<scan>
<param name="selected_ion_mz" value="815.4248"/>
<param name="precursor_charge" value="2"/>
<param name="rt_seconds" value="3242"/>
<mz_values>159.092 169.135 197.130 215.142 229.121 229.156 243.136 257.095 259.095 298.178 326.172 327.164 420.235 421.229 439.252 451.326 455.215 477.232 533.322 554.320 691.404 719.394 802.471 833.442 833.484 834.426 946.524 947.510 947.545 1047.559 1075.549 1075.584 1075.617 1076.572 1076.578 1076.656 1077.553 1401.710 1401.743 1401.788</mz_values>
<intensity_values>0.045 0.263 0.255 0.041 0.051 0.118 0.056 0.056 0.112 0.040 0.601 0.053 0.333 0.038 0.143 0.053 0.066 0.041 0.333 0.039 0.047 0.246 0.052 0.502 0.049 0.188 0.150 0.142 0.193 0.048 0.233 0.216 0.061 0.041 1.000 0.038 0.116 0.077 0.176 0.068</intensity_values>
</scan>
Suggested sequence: (itraq8)-DIWN(deam)IEPVELP (50%); alternatively (itraq8)-DIWNIEPVELP isolated at M+1 (35%); alternatively something else (15%)
A deamidated peptide is hard to tell from a heavier isotope of the unmodified one.
Measured neutral mass: 1628.835 Da
Explained peaks for the first candidate: 229.156 y(2), 554.320 y(5), 420.235 b(1), 533.322 b(2), 719.394 b(3), 834.426 b(4), 947.510 b(5), 1076.572 b(6), 1401.710 b(9), 439.252 y(4)-H2O, 691.404 a(3), 326.172 EPV internal, 455.215 N(deam)IEP internal, 159.092 immonium W

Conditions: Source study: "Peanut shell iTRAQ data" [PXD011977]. This sample is of Arachis hypogaea origin. Protein cleavage by trypsin. Spectrometer: TripleTOF 5600.